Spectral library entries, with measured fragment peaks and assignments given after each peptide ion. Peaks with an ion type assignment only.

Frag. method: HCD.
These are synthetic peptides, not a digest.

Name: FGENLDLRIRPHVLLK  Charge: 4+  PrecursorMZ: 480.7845
> 120.081(31%) (immonium F)
> 129.103(3%) (y1-H2O)
> 130.087(1%) (y1-NH3)
> 147.113(3%) (y1)
> 177.102(3%) (a2)
> 205.097(6%) (b2)
> 334.140(1%) (b3)
> 415.616(40%) (y10 3+)
> 453.959(1%) (y11 3+)
> 476.284(4%) (prec-H2O 4+)
> 476.531(6%) (prec-NH3 4+)
> 476.782(5%) (prec-NH3 4+ M+1)
> 491.653(2%) (y12 3+)
> 516.621(1%) (b13 3+)
> 529.667(10%) (y13 3+)
> 554.316(2%) (b14 3+)
> 572.682(30%) (y14 3+)
> 591.689(100%) (y15 3+)
> 622.921(1%) (y10 2+)
> 676.294(5%) (b6)
> 785.477(1%) (y13-NH3 2+)
> 830.973(1%) (b14 2+)
Probability correct: 99%

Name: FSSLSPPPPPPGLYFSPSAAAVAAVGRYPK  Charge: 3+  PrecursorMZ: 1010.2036
> 120.081(26%) (immonium F)
> 129.102(6%) (y1-H2O)
> 136.076(12%) (immonium Y)
> 207.113(8%) (a2)
> 217.096(5%) (b2-H2O)
> 235.107(11%) (b2)
> 238.118(11%) (PSA-H2O internal)
> 244.165(14%) (y2)
> 256.129(5%) (PSA internal)
> 270.145(11%) (SSL-H2O internal)
> 288.156(9%) (SSL internal)
> 304.129(27%) (b3-H2O)
> 322.140(7%) (b3)
> 327.167(9%) (PSAA internal)
> 389.218(6%) (y3-H2O)
> 398.203(5%) (PSAAA internal)
> 407.229(6%) (y3)
> 431.248(7%) (y8 2+)
> 462.272(5%) (PPPGL internal)
> 504.248(6%) (b5-H2O)
> 522.255(7%) (b5)
> 528.280(5%) (PPGLY internal)
> 601.302(6%) (b6-H2O)
> 619.312(5%) (b6)
> 620.352(25%) (y5)
> 625.334(5%) (PPPGLY internal)
> 675.354(6%) (PPGLYF internal)
> 679.387(9%) (y14 2+)
> 719.423(20%) (y6)
> 790.457(34%) (y7)
> 861.496(55%) (y8)
> 869.455(7%) (y17-NH3 2+)
> 960.568(22%) (y9)
> 1031.599(21%) (y10)
> 1060.073(52%) (y21 2+)
> 1060.573(100%) (y21 2+ M+1)
> 1102.639(10%) (y11)
> 1108.608(51%) (y22 2+)
> 1205.664(18%) (y24 2+)
> 1254.175(6%) (y25 2+)
> 1357.752(17%) (y14)
> 1444.791(7%) (y15)
Probability correct: 99%

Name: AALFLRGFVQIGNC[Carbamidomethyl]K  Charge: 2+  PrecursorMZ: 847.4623
> 120.081(8%) (immonium F)
> 129.102(14%) (y1-H2O)
> 147.112(9%) (y1)
> 256.165(10%) (b3)
> 289.131(5%) (y2-H2O)
> 307.143(30%) (y2)
> 332.103(8%) (GNC[Carbamidomethyl] internal)
> 404.159(8%) (y3-NH3)
> 421.186(20%) (y3)
> 461.182(15%) (y4-NH3)
> 478.207(74%) (y4)
> 574.269(6%) (y5-NH3)
> 591.291(44%) (y5)
> 608.861(6%) (b11 2+)
> 672.420(19%) (b6)
> 702.324(16%) (y6-NH3)
> 719.348(21%) (y6)
> 719.885(10%) (y12 2+)
> 774.410(18%) (b14 2+)
> 776.423(11%) (y13 2+)
> 776.926(13%) (y13 2+ M+1)
> 818.420(11%) (y7)
> 838.957(83%) (prec-NH3 2+)
> 839.457(100%) (prec-NH3 2+ M+1)
> 876.509(18%) (b8)
> 975.576(47%) (b9)
> 1022.514(10%) (y9)
> 1075.636(6%) (a10)
> 1103.635(56%) (b10)
> 1178.605(7%) (y10)
> 1188.728(18%) (a11)
> 1216.718(71%) (b11)
> 1273.747(17%) (b12)
> 1387.778(26%) (b13)
> 1421.736(5%) (y12-NH3)
> 1547.814(6%) (b14)
> 1548.807(7%) (b14 M+1)
Probability correct: 99%